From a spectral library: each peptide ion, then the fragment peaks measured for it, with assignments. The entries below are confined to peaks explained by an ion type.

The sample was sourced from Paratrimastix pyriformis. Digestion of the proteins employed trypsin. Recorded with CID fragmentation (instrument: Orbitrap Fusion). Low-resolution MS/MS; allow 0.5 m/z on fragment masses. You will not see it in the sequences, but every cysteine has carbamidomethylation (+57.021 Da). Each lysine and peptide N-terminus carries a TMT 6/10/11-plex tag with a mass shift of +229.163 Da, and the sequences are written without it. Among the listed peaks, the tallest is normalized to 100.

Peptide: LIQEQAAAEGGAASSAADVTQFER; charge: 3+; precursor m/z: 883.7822
[304.2,7%] y2; [451.2,50%] y3; [452.3,9%] y3 isotope; [492.4,15%] b7++;
[528.0,18%] b8++; [579.2,48%] y4; [580.3,12%] y4 isotope; [592.4,16%] b9++;
[620.9,19%] b10++; [649.4,59%] b11++; [680.3,87%] y5; [685.0,100%] b12++;
[720.2,69%] b13++; [764.2,78%] b14++; [779.4,15%] y6; [780.4,8%] y6 isotope;
[798.6,35%] y16++ or b15-H2O++; [825.1,9%] y17-H2O++; [841.4,13%] b5; [843.0,12%] b16++;
[894.4,44%] y7; [912.6,15%] b6; [936.2,27%] b18++; [965.4,50%] y8;
[983.6,23%] b7; [984.6,13%] b7 isotope; [985.9,84%] b19++; [1027.5,13%] b20-H2O++ or b20-NH3++;
[1054.6,25%] b8; [1055.7,19%] b8 isotope; [1100.5,24%] b21++; [1123.6,25%] y10;
[1173.6,8%] b22++; [1183.7,34%] b9; [1210.6,20%] y11; [1211.7,10%] y11 isotope;
[1240.7,8%] b10; [1281.7,8%] y12; [1368.8,14%] b12; [1369.8,14%] b12 isotope;
[1439.9,15%] b13; [1440.8,9%] b13 isotope
Chance of being right: 99%